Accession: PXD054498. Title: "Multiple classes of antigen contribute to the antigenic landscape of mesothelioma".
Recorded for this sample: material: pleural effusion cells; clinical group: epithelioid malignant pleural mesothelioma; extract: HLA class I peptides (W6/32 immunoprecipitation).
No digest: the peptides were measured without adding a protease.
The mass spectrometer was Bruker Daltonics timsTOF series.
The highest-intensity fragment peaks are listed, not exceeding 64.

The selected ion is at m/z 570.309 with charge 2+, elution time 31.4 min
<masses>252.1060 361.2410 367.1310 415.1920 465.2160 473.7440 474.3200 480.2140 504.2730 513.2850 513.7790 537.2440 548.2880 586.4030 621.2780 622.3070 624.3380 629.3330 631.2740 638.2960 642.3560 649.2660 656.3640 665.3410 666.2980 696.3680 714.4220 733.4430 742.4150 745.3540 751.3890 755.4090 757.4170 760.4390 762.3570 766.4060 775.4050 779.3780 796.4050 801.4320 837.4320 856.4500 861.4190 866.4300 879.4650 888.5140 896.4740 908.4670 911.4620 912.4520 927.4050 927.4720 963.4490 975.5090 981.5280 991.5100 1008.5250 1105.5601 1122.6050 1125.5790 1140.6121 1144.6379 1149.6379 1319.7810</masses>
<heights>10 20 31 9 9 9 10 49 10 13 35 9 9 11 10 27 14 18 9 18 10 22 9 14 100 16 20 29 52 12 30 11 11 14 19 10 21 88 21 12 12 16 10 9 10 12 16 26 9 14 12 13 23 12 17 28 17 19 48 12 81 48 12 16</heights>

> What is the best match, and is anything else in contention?
NHDIWIKTL
Match confidence: 0.99
Also possible: none

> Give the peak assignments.
- 361.24: y3 +KTL
- 474.32: y4 +I
- 888.51: y7 +DIW
- 513.29: y8++ +H
- 252.11: b2 +NH
- 367.13: b3 +D
- 480.21: b4 +I
- 666.30: b5 +W
- 779.38: b6 +I
- 1008.53: b8 +KT
- 504.27: y8-H2O++
- 649.27: b5-NH3
- 762.36: b6-NH3
- 991.51: b8-NH3
- 638.30: a5
- 751.39: a6
- 415.19: internal DIW

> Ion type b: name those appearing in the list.
b2, b3, b4, b5, b6 and b8.

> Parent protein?
Serine-protein kinase ATM (ATM, Q13315), residues 1801 to 1809.

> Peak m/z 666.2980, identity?
Ion b5 is the peak at m/z 666.2980: the first 5 residues (NHDIW), charge 1+.

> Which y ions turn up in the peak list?
y3, y4, y7 and y8.